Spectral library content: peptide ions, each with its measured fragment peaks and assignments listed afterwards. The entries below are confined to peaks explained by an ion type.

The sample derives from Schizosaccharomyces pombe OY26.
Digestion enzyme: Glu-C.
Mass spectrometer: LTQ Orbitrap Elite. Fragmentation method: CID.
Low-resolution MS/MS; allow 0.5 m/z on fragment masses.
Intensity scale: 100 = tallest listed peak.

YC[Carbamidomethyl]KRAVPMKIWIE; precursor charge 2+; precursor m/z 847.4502
568.08	13	b9++
624.63	45	b10++
679.44	11	b5
686.01	7	y11++
717.73	70	b11++
765.02	8	b12-H2O++
774.19	100	b12++
778.42	89	b6
779.43	34	b6 iso1
916.58	17	y7
1006.54	13	b8
1007.45	7	b8 iso1
1134.63	26	b9
1135.74	19	b9 iso1
1247.68	39	b10
1248.72	24	b10 iso1
ID confidence: almost certain